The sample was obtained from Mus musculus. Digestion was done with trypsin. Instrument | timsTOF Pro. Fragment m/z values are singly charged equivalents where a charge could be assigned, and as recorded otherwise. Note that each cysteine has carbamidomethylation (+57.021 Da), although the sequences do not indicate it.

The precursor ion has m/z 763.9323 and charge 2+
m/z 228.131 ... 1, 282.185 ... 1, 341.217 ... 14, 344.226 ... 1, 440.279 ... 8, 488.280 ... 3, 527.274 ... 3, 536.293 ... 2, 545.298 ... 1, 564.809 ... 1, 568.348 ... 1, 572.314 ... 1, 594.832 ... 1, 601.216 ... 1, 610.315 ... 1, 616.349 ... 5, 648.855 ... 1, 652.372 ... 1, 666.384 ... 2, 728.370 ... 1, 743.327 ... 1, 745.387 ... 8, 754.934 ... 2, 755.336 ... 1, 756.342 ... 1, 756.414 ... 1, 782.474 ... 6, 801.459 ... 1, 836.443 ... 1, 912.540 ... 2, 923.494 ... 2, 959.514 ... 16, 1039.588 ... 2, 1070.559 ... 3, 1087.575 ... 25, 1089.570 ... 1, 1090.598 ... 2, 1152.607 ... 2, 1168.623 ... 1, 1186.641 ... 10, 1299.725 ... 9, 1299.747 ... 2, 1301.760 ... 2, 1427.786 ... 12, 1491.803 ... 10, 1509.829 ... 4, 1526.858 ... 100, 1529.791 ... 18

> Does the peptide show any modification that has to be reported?
Yes, modified as follows: hydroxyisobutyrylation on K6.

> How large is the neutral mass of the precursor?
Neutral mass: 1525.850 Da; formula: (m/z − 1.00728) × 2.

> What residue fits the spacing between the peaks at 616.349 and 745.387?
Gap of 129.038 observed, consistent with residue mass 129.043 for glutamate (E).

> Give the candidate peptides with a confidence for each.
* VQLVQK(+86.04)EQELAR	0.90

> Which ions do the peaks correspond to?
b2 228.131 | b3 341.217 | b4 440.279 | y4 488.280 | b5 568.348 | y5 616.349 | y6-NH3 728.370 | y6 745.387 | p-H2O++ 754.934 | b6 782.474 | y7 959.514 | b8 1039.588 | y8-NH3 1070.559 | y8 1087.575 | b9 1168.623 | y9 1186.641 | y10 1299.725 | y11 1427.786 | p 1526.858